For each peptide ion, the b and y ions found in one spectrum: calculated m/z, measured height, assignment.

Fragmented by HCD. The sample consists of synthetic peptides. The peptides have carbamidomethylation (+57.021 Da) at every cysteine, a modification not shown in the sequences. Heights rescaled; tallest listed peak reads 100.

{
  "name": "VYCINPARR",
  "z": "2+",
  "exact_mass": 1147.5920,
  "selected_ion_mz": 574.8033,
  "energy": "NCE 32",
  "peaks": [[175.119, 100.00, "y_1+"], [250.159, 4.30, "y_4++"], [263.139, 40.87, "b_2+"], [307.180, 9.68, "y_5++"], [331.220, 3.23, "y_2+"], [363.722, 16.13, "y_6++"], [402.257, 3.23, "y_3+"], [423.170, 81.74, "b_3+"], [443.737, 70.95, "y_7++"], [499.310, 43.02, "y_4+"], [525.269, 91.41, "y_8++"], [536.254, 9.68, "b_4+"], [613.353, 34.40, "y_5+"], [650.297, 4.30, "b_5+"], [726.437, 22.58, "y_6+"], [886.468, 38.72, "y_7+"], [974.488, 64.50, "b_8+"], [1049.531, 3.23, "y_8+"]]
}

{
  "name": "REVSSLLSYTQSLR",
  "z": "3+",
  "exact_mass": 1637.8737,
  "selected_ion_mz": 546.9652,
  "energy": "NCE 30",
  "peaks": [[175.119, 10.00, "y_1+"], [288.203, 2.00, "y_2+"], [302.674, 1.00, "y_5++"], [336.687, 2.00, "b_6++"], [375.235, 11.00, "y_3+"], [384.206, 5.00, "y_6++"], [385.219, 2.00, "b_3+"], [393.229, 2.00, "b_7++"], [436.745, 6.00, "b_8++"], [472.251, 4.00, "b_4+"], [503.294, 28.00, "y_4+"], [559.283, 37.01, "b_5+"], [604.341, 60.99, "y_5+"], [672.367, 100.00, "b_6+"], [767.405, 36.01, "y_6+"], [785.452, 26.00, "b_7+"], [854.437, 83.01, "y_7+"], [872.484, 16.00, "b_8+"], [967.521, 11.00, "y_8+"], [1035.547, 2.00, "b_9+"]]
}

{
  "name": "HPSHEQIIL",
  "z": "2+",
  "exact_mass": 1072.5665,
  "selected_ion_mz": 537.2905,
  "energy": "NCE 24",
  "peaks": [[132.102, 2.00, "y_1+"], [235.119, 2.00, "b_2+"], [245.186, 15.00, "y_2+"], [358.659, 21.00, "b_6++"], [415.201, 100.00, "b_7++"], [468.761, 1.00, "y_8++"], [471.743, 62.99, "b_8++"], [588.253, 1.00, "b_5+"], [716.311, 7.00, "b_6+"], [829.395, 24.00, "b_7+"], [936.515, 3.00, "y_8+"], [942.479, 2.00, "b_8+"]]
}

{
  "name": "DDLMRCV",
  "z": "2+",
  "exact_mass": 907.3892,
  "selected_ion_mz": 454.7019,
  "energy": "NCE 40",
  "peaks": [[118.086, 4.00, "y_1+"], [231.061, 29.00, "b_2+"], [278.117, 23.00, "y_2+"], [316.147, 1.00, "b_5++"], [344.145, 4.00, "b_3+"], [434.218, 45.00, "y_3+"], [565.258, 100.00, "y_4+"], [631.287, 3.00, "b_5+"], [678.343, 37.99, "y_5+"], [793.370, 4.00, "y_6+"]]
}